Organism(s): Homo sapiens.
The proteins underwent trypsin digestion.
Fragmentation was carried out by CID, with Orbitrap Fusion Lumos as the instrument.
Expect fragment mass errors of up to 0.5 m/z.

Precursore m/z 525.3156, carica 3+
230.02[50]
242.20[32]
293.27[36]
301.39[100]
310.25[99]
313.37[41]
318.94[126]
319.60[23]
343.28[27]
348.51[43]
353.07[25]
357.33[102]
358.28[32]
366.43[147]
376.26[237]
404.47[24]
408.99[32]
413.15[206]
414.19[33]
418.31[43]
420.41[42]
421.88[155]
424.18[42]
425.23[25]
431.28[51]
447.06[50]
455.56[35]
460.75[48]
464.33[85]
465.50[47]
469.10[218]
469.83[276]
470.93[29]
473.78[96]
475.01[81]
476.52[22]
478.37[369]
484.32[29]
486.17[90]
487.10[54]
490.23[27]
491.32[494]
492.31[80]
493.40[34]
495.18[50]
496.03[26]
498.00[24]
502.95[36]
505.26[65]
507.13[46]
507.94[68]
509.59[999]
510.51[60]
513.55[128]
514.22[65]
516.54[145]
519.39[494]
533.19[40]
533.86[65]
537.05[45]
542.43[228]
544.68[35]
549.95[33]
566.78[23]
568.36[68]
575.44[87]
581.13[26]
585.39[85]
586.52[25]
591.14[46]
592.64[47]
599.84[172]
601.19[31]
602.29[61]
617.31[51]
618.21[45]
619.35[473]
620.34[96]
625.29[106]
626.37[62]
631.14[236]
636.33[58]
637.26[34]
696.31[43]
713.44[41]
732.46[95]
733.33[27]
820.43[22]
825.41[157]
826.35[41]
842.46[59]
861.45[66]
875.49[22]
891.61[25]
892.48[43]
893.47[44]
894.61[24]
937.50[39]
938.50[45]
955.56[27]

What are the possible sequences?
QK[TMT6plex]VQELQDK[TMT6plex] (prob. 0.99)

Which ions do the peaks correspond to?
{"y(3) 2+": 310.25, "b(4) 2+": 357.33, "y(1)": 376.26, "b(5) 2+": 421.88, "b(6) 2+": 478.37, "b(2) or y(6)-H2O 2+": 486.17, "y(2)": 491.32, "y(2) iso1": 492.31, "precursor-H2O 3+": 519.39, "b(7) 2+": 542.43, "b(3)": 585.39, "b(3) iso1": 586.52, "b(8) 2+": 599.84, "y(3)": 619.35, "y(3) iso1": 620.34, "b(4)": 713.44, "y(4)": 732.46, "y(4) iso1": 733.33, "b(5)": 842.46, "y(5)": 861.45, "b(6)": 955.56}

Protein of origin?
Apolipoprotein A-I (APOA1, P15497, Bos taurus), residues 155 to 163.

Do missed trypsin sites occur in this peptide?
It contains 1, located after K2.